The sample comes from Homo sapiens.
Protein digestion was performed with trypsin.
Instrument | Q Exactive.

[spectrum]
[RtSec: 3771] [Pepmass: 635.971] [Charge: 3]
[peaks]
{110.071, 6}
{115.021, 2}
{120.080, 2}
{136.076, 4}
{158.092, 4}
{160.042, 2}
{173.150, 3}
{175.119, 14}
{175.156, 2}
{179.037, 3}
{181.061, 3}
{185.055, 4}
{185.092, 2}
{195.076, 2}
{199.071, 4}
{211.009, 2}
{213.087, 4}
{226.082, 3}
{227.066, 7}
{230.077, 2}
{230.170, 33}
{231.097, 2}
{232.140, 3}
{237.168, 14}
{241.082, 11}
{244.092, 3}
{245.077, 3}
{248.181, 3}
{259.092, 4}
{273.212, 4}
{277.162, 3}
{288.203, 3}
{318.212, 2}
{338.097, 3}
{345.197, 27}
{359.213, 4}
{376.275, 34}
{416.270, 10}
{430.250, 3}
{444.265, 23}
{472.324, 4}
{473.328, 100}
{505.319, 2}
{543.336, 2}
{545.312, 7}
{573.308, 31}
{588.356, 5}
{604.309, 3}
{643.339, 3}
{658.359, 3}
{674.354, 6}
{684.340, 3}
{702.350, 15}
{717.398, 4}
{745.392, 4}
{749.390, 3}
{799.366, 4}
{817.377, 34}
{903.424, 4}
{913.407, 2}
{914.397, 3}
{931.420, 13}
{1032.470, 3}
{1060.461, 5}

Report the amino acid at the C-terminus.
It is lysine (K).

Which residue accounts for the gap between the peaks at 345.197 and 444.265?
Difference 99.068, in line with valine (V) (residue mass 99.068).

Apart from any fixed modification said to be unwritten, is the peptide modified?
Yes, modified as follows: a TMT 6/10/11-plex tag on the N-terminus and a TMT 6/10/11-plex tag on K12.

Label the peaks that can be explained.
376.275: y1 +K(+229.16), 473.328: y2 +P, 237.168: y2^2, 588.356: y3 +D, 717.398: y4 +E, 345.197: b1 +(+229.16)-D, 444.265: b2 +V, 573.308: b3 +E, 702.350: b4 +E, 817.377: b5 +D, 931.420: b6 +N, 1060.461: b7 +E, 684.340: b4-18, 799.366: b5-18, 913.407: b6-18, 914.397: b6-17, 416.270: a2, 545.312: a3, 674.354: a4, 903.424: a6, 1032.470: a7, 185.092: internal-DP-28, 213.087: internal-DP, 226.082: internal-NE-18, 227.066: internal-ED-18, 230.077: internal-DN, 231.097: internal-EE-28, 241.082: internal-EE-18, 244.092: internal-NE, 245.077: internal-ED, 259.092: internal-EE, 230.170: cleaved tag

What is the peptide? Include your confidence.
(+229.16)-DVEEDNEEEDPK(+229.16) (almost certain)

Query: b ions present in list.
b1, b2, b3, b4, b5, b6 and b7.

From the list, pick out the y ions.
y1, y2, y3 and y4.

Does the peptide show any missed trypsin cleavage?
Missed cleavages: none.